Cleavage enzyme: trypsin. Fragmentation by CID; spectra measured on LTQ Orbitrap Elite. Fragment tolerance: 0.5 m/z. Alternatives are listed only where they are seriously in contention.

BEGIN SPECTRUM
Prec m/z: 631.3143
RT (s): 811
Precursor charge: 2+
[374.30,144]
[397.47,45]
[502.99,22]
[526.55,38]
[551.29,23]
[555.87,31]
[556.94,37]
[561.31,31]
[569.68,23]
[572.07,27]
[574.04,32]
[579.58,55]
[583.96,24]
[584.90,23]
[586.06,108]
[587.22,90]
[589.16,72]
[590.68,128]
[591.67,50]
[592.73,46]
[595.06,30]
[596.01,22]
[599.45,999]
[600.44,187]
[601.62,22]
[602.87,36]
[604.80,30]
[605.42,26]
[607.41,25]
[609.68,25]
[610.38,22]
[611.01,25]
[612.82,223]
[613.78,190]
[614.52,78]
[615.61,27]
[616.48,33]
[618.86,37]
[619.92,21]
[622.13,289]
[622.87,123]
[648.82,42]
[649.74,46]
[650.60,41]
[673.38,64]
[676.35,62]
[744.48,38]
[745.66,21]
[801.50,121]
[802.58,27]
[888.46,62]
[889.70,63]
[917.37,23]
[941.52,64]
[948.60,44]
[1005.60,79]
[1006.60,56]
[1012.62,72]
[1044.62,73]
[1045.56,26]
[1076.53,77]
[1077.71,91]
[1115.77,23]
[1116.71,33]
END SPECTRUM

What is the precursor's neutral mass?
From (m/z − 1.00728) × 2 we get 1260.614 Da.

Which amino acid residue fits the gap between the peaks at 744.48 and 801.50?
That is a gap of 57.02, so it matches glycine (G) (residue mass 57.02).

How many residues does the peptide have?
14 residues in total.

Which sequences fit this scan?
GKAGM[+15.9949]GASPDGVAK
ID confidence: very strong
Other candidates: none

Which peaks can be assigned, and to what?
374.30,y4
673.38,y7
744.48,y8
801.50,y9
1005.60,y11
1076.53,y12
676.35,b8
888.46,b10
1044.62,b12
561.31,a7
622.13,p-H2O²⁺
745.66,y8 M+1
802.58,y9 M+1
1006.60,y11 M+1
1045.56,b12 M+1